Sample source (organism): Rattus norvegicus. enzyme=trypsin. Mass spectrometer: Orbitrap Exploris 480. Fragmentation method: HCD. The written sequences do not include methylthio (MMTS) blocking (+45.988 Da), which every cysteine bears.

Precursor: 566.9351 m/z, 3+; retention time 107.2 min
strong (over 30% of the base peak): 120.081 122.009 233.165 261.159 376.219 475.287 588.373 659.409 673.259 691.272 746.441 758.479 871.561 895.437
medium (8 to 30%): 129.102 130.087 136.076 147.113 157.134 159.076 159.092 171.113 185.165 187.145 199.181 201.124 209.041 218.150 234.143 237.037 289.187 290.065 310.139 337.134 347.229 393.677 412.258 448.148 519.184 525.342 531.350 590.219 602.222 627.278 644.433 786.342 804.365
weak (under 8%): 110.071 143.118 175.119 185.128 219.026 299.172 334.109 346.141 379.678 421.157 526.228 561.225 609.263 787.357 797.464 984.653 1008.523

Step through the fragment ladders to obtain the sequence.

Precursor m/z 566.9351 at 3+ works out to 1697.783 Da neutral mass.

y ladder as read from the C-terminus, with water plus a proton (19.018) as the base:
y1 147.113: +128.095 = K
y2 218.150: +71.037 = A
y3 289.187: +71.037 = A
y4 376.219: +87.032 = S
y5 475.287: +99.068 = V
y6 588.373: +113.086 = L/I
y7 659.409: +71.036 = A
y8 746.441: +87.032 = S
y9 895.437: +148.996 = C(+45.99)
y10 1008.523: +113.086 = L/I
MH+ exceeds the last y ion by 690.27, corresponding to residues left unassigned

The b ladder begins at 1.007 (a proton) and is read from the N-terminus:
b(n) 334.109: +333.102 = possibly M(+15.99) + W
b(n) 448.148: +114.039 = a gap consistent with N, or G + G
b(n) 519.184: +71.036 = A
b(n) 590.219: +71.035 = A
b(n) 691.272: +101.053 = T

Result: (333.102 Da)(114.039 Da)AATLCSALVSAAK, incomplete where a mass is shown. Leu and Ile weigh the same, so both are written L.

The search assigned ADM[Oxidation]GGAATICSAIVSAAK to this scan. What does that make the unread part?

ADM[Oxidation] accounts for the 333.102 gap (calc. 333.099).
GG accounts for the 114.039 gap (calc. 114.043).
Calculated mass 1697.779 Da; observed 1697.783 Da.

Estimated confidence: high, 99%
Assignments: 129.102: y1-H2O | 130.087: y1-NH3 | 147.113: y1 | 157.134: AI-CO internal | 159.076: a2 | 185.128: AI internal | 201.124: y2-NH3 | 209.041: CS-CO internal | 218.150: y2 | 219.026: CS-H2O internal | 237.037: CS internal | 289.187: y3 | 334.109: b3 | 376.219: y4 | 421.157: ICSA internal | 448.148: b5 | 475.287: y5 | 519.184: b6 | 526.228: b7-CH4SO | 588.373: y6 | 590.219: b7 | 659.409: y7 | 673.259: b8-H2O | 691.272: b8 | 746.441: y8 | 786.342: b9-H2O | 895.437: y9 | 1008.523: y10